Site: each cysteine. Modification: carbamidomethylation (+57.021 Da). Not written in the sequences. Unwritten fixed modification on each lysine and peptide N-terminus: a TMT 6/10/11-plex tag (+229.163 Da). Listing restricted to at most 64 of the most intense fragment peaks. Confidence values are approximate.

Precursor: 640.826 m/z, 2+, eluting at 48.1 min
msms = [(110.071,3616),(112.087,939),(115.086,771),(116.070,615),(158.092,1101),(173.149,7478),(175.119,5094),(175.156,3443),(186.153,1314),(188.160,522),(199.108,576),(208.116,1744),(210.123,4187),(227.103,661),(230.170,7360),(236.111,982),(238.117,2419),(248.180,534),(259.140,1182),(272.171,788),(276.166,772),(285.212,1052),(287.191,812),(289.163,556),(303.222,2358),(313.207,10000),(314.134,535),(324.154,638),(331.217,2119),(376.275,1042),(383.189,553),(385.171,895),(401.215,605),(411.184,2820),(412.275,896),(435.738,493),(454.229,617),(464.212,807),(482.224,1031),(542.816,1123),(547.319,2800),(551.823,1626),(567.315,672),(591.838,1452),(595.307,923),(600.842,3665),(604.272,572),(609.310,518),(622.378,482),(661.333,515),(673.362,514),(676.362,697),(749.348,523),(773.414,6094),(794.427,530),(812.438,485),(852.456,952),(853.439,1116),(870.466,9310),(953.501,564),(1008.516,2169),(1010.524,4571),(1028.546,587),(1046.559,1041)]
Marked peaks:
| m/z | ion |
|---|---|
| 175.119 | y1 |
| 276.166 | y2 |
| 547.319 | y5 |
| 676.362 | y6 |
| 773.414 | y7 |
| 870.466 | y8 |
| 435.738 | y8 2+ |
| 411.184 | b1 |
| 158.092 | y1-NH3 |
| 259.140 | y2-NH3 |
| 852.456 | y8-H2O |
| 853.439 | y8-NH3 |
| 794.427 | b6-H3PO4 |
| 383.189 | a1 |
| 591.838 | prec-H3PO4 2+ |
| 314.134 | PES internal |
| 324.154 | PPE internal |
| 385.171 | PESA internal |
| 482.224 | PPESA internal |
| 595.307 | PPESAI internal |
| 112.087 | immonium R-NH3 |
| 230.170 | whole tag |
Match: T[Phospho]PPESAITR [confident]
Modifications: phosphorylation on T1
Molecular formula: C49[13C]4H91N13[15N]O20P
Calculated monoisotopic mass: 1279.6376 Da
Explained intensity: 40%
Bond coverage: 6 of 8
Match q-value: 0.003
Protein match: Tight junction protein 1 (TJP1, Q07157)
Location: 868-876
Protein's organism: Homo sapiens
Order not fixed by the main ion series: S5-I7

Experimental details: Taxonomy: Homo sapiens. Sample details: strain: HuCCT1; material: biliary tract cancer cells; extract: IMAC phosphopeptide enrichment. The sample was digested using trypsin. Instrument of acquisition: Q Exactive.